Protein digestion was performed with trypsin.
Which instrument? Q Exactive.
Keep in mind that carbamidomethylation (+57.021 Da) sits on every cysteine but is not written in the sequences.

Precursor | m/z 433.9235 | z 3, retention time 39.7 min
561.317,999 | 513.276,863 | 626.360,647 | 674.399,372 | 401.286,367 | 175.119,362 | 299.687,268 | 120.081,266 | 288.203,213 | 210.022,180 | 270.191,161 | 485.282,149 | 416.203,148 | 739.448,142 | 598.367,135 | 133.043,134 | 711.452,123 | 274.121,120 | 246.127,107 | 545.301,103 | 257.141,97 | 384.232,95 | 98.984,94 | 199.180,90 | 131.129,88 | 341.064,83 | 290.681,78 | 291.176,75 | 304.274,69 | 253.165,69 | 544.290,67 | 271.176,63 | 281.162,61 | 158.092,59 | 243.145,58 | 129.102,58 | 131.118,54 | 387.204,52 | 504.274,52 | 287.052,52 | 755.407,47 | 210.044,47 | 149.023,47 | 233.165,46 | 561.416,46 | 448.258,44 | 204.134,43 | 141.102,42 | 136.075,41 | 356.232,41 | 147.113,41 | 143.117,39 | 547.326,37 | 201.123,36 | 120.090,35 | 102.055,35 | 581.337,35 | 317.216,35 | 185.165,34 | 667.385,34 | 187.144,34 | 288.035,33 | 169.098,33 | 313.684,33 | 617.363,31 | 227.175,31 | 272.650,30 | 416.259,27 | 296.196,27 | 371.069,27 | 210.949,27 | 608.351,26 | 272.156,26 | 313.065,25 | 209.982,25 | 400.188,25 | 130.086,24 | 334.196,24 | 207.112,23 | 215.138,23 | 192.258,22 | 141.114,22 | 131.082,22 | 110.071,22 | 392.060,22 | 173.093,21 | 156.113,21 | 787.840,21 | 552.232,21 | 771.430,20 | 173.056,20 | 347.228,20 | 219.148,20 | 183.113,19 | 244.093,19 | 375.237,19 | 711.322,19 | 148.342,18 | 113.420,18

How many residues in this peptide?
Number of residues: 10.

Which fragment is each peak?
| m/z | ion |
|---|---|
| 561.32 | y4 |
| 513.28 | b4 |
| 626.36 | b5 |
| 674.40 | y5 |
| 401.29 | y3 |
| 175.12 | y1 |
| 288.20 | y2 |
| 270.19 | b2 |
| 485.28 | a4 |
| 739.45 | b6 |
| 598.37 | a5 |
| 133.04 | immonium C(cam) |
| 711.45 | a6 |
| 274.12 | int LC |
| 246.13 | int LC-CO |
| 257.14 | b4(2+) |
| 384.23 | b3 |
| 199.18 | int LL-CO |
| 253.17 | b2-NH3 |
| 544.29 | y4-NH3 |
| 271.18 | y2-NH3 |
| 281.16 | y4(2+) |
| 158.09 | y1-NH3 |
| 387.20 | int LLC |
| 102.06 | immonium E |
| 313.68 | b5(2+) |
| 227.18 | int LL |
| 272.65 | y4-NH3(2+) |
| 608.35 | b5-H2O |
| 244.09 | int NE |

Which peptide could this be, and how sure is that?
LRNELLCLLR
Confidence in the match: 99%

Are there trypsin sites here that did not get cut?
Number missed: 1, directly after R2.

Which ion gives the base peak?
Assignment for m/z 561.317: y4, i.e. the last 4 residues (CLLR), charge 1+.

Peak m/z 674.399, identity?
m/z 674.399, ion y5, the last 5 residues (LCLLR), charge 1+.